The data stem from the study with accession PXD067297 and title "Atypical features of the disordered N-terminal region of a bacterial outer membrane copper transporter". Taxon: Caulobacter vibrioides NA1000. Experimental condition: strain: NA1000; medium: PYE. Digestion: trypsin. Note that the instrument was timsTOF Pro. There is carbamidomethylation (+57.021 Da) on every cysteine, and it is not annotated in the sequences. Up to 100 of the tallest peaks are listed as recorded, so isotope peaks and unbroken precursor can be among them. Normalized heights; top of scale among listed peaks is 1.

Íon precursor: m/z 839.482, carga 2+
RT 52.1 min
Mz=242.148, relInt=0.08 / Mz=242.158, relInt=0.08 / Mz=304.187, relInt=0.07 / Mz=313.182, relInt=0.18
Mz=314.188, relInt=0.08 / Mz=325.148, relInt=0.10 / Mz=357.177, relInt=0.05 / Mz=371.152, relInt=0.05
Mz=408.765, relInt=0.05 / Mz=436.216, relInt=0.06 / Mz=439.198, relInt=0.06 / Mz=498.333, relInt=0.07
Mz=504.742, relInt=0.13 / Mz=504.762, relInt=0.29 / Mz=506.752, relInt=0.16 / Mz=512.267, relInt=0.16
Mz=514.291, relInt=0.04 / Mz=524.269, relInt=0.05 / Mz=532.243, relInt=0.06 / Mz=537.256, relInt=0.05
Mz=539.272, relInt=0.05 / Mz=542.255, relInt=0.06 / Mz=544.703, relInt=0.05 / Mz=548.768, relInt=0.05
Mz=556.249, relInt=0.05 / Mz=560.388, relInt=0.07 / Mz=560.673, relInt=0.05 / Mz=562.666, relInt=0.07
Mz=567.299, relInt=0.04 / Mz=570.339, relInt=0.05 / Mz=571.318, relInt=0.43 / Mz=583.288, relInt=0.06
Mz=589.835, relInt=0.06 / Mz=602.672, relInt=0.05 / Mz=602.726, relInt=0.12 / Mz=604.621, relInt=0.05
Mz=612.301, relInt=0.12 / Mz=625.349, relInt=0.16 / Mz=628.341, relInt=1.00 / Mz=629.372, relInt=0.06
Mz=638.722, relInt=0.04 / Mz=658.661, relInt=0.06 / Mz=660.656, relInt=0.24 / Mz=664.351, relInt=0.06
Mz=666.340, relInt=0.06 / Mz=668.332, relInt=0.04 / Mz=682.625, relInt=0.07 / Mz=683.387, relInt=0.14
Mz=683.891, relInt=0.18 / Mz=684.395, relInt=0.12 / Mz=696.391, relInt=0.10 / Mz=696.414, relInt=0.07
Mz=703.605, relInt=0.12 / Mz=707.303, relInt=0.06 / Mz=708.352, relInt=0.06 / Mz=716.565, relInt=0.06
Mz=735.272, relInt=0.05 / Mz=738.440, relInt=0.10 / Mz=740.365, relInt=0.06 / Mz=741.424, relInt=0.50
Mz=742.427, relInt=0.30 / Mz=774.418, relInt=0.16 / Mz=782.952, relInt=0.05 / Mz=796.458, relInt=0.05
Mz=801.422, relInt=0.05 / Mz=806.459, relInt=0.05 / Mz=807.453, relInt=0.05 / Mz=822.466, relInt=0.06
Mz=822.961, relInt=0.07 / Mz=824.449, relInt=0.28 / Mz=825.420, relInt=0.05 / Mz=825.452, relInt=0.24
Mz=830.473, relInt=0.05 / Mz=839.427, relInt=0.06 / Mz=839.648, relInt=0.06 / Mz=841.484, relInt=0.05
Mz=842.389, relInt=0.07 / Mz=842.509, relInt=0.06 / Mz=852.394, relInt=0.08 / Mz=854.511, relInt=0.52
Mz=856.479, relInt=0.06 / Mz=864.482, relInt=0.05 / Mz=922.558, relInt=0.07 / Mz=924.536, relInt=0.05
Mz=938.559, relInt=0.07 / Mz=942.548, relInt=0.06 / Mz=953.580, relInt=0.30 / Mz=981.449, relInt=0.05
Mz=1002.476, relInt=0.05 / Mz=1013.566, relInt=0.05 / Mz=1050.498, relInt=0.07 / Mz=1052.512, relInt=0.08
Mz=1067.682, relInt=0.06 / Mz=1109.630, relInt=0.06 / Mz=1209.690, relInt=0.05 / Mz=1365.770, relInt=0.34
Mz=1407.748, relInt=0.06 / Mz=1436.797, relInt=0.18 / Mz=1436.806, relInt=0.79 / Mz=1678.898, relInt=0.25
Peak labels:
242.148,b2
313.182,b3
314.188,b3 M+1
371.152,int. APSD
512.267,int. PSDLV
514.291,y4
571.318,y5
612.301,b6
628.341,y6
683.387,y13++
683.891,y13++ M+1
684.395,y13++ M+2
708.352,b7-NH3
741.424,y7
742.427,y7 M+1
774.418,y15-NH3++
782.952,y15++
796.458,a8
824.449,b8
825.452,b8 M+1
830.473,precursor-H2O++
854.511,y8
953.580,y9
1365.770,y13
1436.806,y14
Candidates:
1. IQAPSDLVLLGGPLER - 0.99
PTMs: none
Formula: C75H128N20O23
Theoretical neutral mass: 1676.9461 Da
Explained intensity: 53%
Bonds covered: 10 of 15
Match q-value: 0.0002
Order taken from the database: P4-D6, P13-R16